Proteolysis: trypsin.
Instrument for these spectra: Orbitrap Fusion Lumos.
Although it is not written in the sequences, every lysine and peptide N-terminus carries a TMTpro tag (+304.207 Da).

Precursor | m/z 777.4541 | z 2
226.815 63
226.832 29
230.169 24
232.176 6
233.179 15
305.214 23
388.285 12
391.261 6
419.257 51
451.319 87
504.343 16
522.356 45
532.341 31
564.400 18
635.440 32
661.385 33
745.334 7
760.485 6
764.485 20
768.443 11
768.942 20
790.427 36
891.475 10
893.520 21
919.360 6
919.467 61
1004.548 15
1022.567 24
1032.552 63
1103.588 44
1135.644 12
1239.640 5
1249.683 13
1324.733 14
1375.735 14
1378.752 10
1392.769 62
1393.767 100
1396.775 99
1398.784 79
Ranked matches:
  NIQ[+0.9840]EELAK (prob. 99%)
Modified residues: deamidation on Q3
Elemental formula: C56[13C]14H118N12[15N]4O22
Theoretical neutral mass: 1552.8958 Da
Precursor error: -1.4 ppm
Explained intensity: 53%
Backbone bonds with an ion: 7 of 7
From protein: Elongation factor G 2 (fusA2, Q6MP77)
Location: 684-691
Measured neutral mass: 1552.894 Da
Peak assignments: 305.214 -> whole tag, 391.261 -> a1, 419.257 -> b1, 451.319 -> y1, 504.343 -> a2, 522.356 -> y2, 532.341 -> b2, 635.440 -> y3, 661.385 -> b3, 764.485 -> y4, 768.443 -> precursor-H2O++, 768.942 -> precursor-NH3++, 790.427 -> b4, 891.475 -> a5, 893.520 -> y5, 919.467 -> b5, 1004.548 -> y6-H2O, 1022.567 -> y6, 1032.552 -> b6, 1103.588 -> b7, 1135.644 -> y7